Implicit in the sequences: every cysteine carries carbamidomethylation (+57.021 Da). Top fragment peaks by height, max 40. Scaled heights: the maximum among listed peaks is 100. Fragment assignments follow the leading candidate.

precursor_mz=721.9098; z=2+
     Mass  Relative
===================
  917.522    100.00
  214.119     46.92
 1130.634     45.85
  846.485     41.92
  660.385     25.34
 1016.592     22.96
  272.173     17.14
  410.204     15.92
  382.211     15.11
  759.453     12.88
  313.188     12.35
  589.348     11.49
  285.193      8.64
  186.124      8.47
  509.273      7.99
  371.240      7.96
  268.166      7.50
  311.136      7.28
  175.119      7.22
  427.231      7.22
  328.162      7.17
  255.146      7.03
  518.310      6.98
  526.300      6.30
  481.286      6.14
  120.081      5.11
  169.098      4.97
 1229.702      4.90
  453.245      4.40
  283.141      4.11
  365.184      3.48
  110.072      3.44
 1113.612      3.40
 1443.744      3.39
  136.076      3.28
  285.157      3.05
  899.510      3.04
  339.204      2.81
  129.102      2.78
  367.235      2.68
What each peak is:
- y1 +R, 175.119
- y2 +P, 272.173
- y3 +V, 371.240
- y4 +F, 518.310
- y5 +A, 589.348
- y6 +A, 660.385
- y7 +V, 759.453
- y8 +S, 846.485
- y9 +A, 917.522
- y10 +V, 1016.592
- y11 +N, 1130.634
- y12 +V, 1229.702
- b3 +GGV, 214.119
- b4 +V, 313.188
- b5 +N, 427.231
- b6 +V, 526.300
- y2-NH3, 255.146
- y9-H2O, 899.510
- y11-NH3, 1113.612
- b5-NH3, 410.204
- b6-NH3, 509.273
- a3, 186.124
- a4, 285.193
- int NVA, 285.157
- F immonium, 120.081
Potential peptides:
* GGVVNVASVAAFVPR: 99%
Modified residues: none; Molecular formula: C65H107N19O18; Calculated monoisotopic mass: 1441.8041 Da; Share of listed intensity explained: 85%; Bonds covered: 12 of 14; Measured neutral mass: 1441.805 Da

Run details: Organism(s): Streptomyces rimosus subsp. rimosus. Experimental condition: material: cells. The sample was digested using trypsin. Acquisition instrument: Q Exactive HF. The software merged each recognised isotope cluster into one peak at charge 1.